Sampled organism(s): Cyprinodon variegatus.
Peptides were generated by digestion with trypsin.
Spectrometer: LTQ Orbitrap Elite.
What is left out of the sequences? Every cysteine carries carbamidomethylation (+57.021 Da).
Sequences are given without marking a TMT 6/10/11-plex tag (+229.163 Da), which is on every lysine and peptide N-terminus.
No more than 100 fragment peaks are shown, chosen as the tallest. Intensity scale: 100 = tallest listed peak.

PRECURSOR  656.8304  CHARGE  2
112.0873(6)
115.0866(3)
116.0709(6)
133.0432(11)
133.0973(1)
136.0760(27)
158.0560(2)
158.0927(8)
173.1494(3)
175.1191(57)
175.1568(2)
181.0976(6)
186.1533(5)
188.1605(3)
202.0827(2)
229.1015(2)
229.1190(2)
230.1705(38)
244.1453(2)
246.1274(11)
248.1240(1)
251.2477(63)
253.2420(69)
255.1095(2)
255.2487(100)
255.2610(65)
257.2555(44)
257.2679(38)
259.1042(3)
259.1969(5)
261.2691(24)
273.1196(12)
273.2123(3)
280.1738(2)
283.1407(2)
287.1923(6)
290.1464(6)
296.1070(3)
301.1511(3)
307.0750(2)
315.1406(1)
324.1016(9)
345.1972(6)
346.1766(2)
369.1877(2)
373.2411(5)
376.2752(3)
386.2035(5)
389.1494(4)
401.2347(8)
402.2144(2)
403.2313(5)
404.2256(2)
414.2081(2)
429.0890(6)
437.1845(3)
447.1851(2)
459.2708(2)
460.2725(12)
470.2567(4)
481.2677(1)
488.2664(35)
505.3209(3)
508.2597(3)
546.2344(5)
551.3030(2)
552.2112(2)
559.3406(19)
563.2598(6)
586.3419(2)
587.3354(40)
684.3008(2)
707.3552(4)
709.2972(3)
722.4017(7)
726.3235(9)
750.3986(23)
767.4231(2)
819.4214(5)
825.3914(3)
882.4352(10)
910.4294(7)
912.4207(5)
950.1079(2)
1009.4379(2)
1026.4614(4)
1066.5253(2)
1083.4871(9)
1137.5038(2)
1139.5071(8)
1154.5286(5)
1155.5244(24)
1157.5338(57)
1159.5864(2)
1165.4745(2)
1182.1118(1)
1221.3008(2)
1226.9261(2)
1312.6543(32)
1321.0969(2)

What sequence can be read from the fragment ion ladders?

Precursor neutral mass is 1311.646 Da (m/z 656.8304, charge state 2+).

y ladder, read from the C-terminal end, beginning with water plus a proton (19.018):
y1 175.1191: +156.1013 = R
y2 290.1464: +115.0273 = D
y3 403.2313: +113.0849 = L/I
y4 563.2598: +160.0285 = C(+57.02)
y5 726.3235: +163.0637 = Y
y6 825.3914: +99.0679 = V
y7 912.4207: +87.0293 = S
y8 1026.4614: +114.0407 = N
From the end of the y ladder to the whole peptide (MH+): 286.19 = G with the terminal +229.16

b fragments, read from the N-terminus, starting with one proton (1.007):
b1 287.1923: +286.1850 = G with the terminal +229.16
b2 401.2347: +114.0424 = N
b3 488.2664: +87.0317 = S
b4 587.3354: +99.0690 = V
b5 750.3986: +163.0632 = Y
b6 910.4294: +160.0308 = C(+57.02)
End of the b ladder to MH+ - H2O: 384.21 = a gap (residues unknown)

It matches GNSVYCLDR, which is 1311.644 Da by calculation. The ladders do not distinguish L from I.

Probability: 99%
Ions assigned: 175.1191 y1 | 587.3354 b4 | 230.1705 intact tag | 488.2664 b3 | 1312.6543 precursor | 136.0760 imm(Y) | 750.3986 b5 | 559.3406 a4 | 460.2725 a3 | 273.1196 y2-NH3 | 133.0432 imm(C(cam)) | 882.4352 a6 | 726.3235 y5 | 401.2347 b2 | 158.0927 y1-NH3 | 910.4294 b6 | 722.4017 a5 | 112.0873 imm(R-NH3) | 563.2598 y4 | 290.1464 y2 | 287.1923 b1 | 912.4207 y7 | 386.2035 y3-NH3 | 546.2344 y4-NH3 | 373.2411 a2 | 403.2313 y3 | 259.1969 a1 | 470.2567 b3-H2O | 389.1494 int. CLD | 1026.4614 y8 | 709.2972 y5-NH3 | 825.3914 y6 | 301.1511 int. NSV | 437.1845 int. YCL | 552.2112 int. YCLD | 1009.4379 y8-NH3 | 283.1407 int. NSV-H2O